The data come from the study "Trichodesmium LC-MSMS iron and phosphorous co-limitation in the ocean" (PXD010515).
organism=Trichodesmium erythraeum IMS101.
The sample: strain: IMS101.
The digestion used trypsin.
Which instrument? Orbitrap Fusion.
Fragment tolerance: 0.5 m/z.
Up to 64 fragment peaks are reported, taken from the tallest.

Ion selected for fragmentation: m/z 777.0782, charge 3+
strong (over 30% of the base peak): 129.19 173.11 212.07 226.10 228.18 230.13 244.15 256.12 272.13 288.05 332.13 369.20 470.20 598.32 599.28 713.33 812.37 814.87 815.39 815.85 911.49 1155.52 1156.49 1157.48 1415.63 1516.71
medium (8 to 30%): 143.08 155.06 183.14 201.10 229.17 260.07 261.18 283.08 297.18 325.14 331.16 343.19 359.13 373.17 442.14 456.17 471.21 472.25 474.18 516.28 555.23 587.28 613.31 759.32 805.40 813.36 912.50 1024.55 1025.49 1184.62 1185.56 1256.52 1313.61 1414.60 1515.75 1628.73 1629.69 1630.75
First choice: AASIAGMVLTTEC(cam)IVVDKPEPK, high
Molecular formula: C101H173N25O33S2
Mass error: +2.5 ppm
Cleavages seen: 16 of 21
Protein: Chaperonin GroEL 2 (groEL2, Q10WQ4)
Species: Trichodesmium erythraeum
Observed mass: 2328.213 Da
Specificity: one end was not made by the enzyme
Order taken from the database: A5-V8, P21-K22
Peak annotations:
y2	244.15
y3	373.17
y4	470.20
y5	598.32
y6	713.33
y7	812.37
y8	911.49
y8²⁺	456.17
y9	1024.55
y10	1184.62
y11	1313.61
y12	1414.60
y13	1515.75
y14	1628.73
y14²⁺	815.39
b2	143.08
b3	230.13
b4	343.19
b15²⁺	759.32
y2-H2O	226.10
b3-H2O	212.07
b4-H2O	325.14
y7 M+1	813.36
y8 M+1	912.50
y9 M+1	1025.49
y10 M+1	1185.56
y14 M+1	1629.69